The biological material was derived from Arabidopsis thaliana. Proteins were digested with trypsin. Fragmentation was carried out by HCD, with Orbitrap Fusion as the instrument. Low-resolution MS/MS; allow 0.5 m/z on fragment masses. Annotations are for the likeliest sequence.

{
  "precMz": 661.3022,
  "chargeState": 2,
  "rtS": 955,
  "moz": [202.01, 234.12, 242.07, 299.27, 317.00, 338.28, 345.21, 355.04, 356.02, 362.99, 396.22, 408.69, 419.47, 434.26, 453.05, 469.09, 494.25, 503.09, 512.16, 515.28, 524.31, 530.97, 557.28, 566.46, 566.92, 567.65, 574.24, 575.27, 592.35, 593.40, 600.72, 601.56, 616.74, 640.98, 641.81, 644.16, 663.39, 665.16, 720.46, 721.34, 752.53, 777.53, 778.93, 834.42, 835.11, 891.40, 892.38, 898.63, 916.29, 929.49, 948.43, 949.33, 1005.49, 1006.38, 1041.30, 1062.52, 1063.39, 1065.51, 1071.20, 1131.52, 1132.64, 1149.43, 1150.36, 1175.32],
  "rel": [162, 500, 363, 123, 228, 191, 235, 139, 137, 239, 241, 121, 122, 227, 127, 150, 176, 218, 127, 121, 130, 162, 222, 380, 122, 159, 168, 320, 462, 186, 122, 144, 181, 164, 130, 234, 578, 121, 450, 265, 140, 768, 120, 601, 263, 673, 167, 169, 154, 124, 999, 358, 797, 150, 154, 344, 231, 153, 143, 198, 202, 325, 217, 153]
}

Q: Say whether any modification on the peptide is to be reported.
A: Nope.

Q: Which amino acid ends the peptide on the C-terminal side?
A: K, lysine.

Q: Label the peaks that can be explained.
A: 234.12 [y2]; 434.26 [y4]; 592.35 [y6]; 663.39 [y7]; 720.46 [y8]; 777.53 [y9]; 834.42 [y10]; 891.40 [y11]; 948.43 [y12]; 1005.49 [y13]; 1062.52 [y14]; 1149.43 [y15]; 345.21 [y3-H2O]; 1131.52 [y15-H2O]; 242.07 [b3-H2O]; 574.24 [a9 or y6-H2O]; 575.27 [y15++ or y6-NH3]; 593.40 [y6 iso1]; 721.34 [y8 iso1]; 892.38 [y11 iso1]; 949.33 [y12 iso1]; 1006.38 [y13 iso1]; 1063.39 [y14 iso1]; 1150.36 [y15 iso1]

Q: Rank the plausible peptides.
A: ATSGGGGGGGASAAESK
Confidence: 99%